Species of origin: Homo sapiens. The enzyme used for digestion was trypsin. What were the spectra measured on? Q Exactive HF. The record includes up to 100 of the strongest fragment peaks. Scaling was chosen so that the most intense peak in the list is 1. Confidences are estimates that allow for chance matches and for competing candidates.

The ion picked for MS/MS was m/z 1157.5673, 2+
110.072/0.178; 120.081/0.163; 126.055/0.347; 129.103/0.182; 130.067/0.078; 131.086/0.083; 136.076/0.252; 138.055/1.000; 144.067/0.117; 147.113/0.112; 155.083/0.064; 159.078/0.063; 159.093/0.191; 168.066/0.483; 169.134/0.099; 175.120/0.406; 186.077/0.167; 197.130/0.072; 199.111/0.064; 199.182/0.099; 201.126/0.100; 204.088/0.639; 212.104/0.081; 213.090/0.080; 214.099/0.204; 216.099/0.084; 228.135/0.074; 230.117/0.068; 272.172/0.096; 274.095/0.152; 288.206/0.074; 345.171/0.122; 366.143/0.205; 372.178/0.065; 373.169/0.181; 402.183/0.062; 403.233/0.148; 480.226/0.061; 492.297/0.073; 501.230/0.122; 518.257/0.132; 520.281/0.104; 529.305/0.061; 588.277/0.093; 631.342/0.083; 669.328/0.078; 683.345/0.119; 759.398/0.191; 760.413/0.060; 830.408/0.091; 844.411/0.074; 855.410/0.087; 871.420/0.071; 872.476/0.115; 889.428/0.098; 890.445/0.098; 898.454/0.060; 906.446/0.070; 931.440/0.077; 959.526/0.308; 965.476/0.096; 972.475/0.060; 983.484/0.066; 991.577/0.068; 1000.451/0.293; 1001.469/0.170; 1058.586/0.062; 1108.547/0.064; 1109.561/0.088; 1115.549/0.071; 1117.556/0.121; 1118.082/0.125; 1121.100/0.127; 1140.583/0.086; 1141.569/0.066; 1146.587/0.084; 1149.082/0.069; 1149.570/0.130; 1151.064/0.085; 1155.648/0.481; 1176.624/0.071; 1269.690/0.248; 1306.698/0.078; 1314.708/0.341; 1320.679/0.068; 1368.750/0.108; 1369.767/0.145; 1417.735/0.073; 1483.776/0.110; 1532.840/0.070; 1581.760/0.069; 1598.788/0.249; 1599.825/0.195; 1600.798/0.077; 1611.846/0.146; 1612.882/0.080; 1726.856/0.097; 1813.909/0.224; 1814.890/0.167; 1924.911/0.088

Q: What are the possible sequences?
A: {"WWQSQN[Deamidated]DVNPVSLQLDLDR": 0.95}

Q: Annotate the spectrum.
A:
imm(W): 159.093
y1+: 175.120
a2+: 345.171
b2+: 373.169
y3+: 403.233
b3+: 501.230
y4+: 518.257
y5+: 631.342
y6+: 759.398
y15-NH3++: 855.410
y7+: 872.476
y16-H2O++: 898.454
y8+: 959.526
y9+: 1058.586
y10+: 1155.648
y11+: 1269.690
y12+: 1368.750
y13+: 1483.776
y14-NH3+: 1581.760
y14+: 1598.788
y15+: 1726.856
y16+: 1813.909
y17-NH3+: 1924.911

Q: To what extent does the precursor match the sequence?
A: That is an error of +7.5 ppm, since the calculated m/z is 1157.5586.